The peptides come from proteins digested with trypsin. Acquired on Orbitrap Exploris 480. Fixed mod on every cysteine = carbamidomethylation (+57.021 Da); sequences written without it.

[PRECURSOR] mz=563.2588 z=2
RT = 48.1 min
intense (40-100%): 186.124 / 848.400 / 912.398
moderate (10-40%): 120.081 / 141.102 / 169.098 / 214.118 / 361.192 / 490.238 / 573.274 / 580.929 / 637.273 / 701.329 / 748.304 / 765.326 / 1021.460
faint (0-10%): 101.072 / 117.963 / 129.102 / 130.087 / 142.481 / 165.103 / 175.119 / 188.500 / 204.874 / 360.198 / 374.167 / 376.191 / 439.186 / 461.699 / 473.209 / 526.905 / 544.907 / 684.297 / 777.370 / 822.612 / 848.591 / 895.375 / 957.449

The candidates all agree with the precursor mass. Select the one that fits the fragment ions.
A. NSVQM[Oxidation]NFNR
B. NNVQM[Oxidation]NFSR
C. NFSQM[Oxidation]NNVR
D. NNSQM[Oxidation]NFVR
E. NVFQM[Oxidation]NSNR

E, which is NVFQM[Oxidation]NSNR.

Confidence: 0.99
Fragment assignments:
m/z 101.072: Imm-Q
m/z 120.081: Imm-F
m/z 175.119: y1
m/z 186.124: a2
m/z 214.118: b2
m/z 374.167: y6-H2O^2
m/z 376.191: y3
m/z 473.209: y4-NH3
m/z 490.238: y4
m/z 573.274: y5-CH4SO
m/z 637.273: y5
m/z 701.329: y6-CH4SO
m/z 748.304: y6-NH3
m/z 765.326: y6
m/z 848.400: y7-CH4SO
m/z 895.375: y7-NH3
m/z 912.398: y7